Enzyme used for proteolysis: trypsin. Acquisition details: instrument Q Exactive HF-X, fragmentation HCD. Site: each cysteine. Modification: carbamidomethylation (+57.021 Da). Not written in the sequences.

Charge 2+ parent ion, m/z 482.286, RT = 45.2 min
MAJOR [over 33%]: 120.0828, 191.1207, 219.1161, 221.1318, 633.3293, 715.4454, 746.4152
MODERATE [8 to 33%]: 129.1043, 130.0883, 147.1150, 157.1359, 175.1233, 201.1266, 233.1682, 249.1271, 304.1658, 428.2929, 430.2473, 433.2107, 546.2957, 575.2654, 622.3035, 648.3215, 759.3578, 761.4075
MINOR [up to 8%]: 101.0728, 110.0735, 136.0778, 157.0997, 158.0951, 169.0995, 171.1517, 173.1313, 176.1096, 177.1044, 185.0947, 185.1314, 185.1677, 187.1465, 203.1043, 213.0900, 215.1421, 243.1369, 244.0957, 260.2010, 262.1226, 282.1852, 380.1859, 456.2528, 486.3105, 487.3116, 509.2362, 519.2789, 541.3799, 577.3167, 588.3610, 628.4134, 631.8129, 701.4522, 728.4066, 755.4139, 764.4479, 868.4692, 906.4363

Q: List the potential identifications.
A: TFSSLPAIK - confident, 99%

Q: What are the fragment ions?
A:
mz,ion
147.1150,y1
260.2010,y2
428.2929,y4
541.3799,y5
628.4134,y6
715.4454,y7
249.1271,b2
633.3293,b6
129.1043,y1-H2O
130.0883,y1-NH3
221.1318,a2
157.1359,int(AI-CO)
169.0995,int(PA)
173.1313,int(SL-CO)
185.1314,int(AI)
201.1266,int(SL)
282.1852,int(LPA)
120.0828,Imm-F

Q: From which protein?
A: ROK family protein (CNY62_04645, A0A291KEU7, Brochothrix thermosphacta), residues 264 to 272 (not unique: other genes encoding it, 1).

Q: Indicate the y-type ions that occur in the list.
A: y1, y2, y4, y5, y6 and y7.